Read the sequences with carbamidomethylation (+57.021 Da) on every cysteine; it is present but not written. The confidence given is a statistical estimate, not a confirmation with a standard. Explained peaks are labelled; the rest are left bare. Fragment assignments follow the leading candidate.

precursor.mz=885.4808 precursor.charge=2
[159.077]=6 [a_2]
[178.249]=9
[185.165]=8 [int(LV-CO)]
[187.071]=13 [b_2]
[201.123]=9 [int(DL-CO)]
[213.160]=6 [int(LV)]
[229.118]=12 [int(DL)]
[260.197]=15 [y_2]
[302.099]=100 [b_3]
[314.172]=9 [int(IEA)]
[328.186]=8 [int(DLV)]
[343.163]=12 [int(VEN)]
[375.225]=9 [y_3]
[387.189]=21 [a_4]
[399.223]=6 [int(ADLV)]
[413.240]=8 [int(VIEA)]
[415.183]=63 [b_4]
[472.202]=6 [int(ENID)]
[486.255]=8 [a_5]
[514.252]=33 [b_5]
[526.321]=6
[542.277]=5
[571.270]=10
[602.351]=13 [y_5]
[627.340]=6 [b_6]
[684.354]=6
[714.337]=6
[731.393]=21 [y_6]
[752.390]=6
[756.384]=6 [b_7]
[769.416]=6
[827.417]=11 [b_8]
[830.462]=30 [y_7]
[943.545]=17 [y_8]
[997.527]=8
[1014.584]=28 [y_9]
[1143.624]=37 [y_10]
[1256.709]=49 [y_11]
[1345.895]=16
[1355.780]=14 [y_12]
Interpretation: DADLVIEAIVENIDIK - 0.99
Molecular formula: C78H132N18O28
Calculated monoisotopic mass: 1768.9458 Da
Precursor mass error: +0.7 ppm
Bond coverage: 12 of 15
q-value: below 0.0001
Organism: Caenorhabditis elegans
Order not shown by the fragments: D1-A2, N12-I13, I15-K16

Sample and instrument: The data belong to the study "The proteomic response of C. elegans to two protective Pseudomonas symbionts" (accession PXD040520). Sample origin: Caenorhabditis elegans. Experimental condition: material: whole body; genotype: wild type; treatment: Escherichia coli OP50 (control); time: 12 h post L4 (young adult); medium: peptone-free medium plates. The peptides result from digestion with trypsin. Instrument used: Orbitrap Fusion Lumos. Fragmentation used: HCD.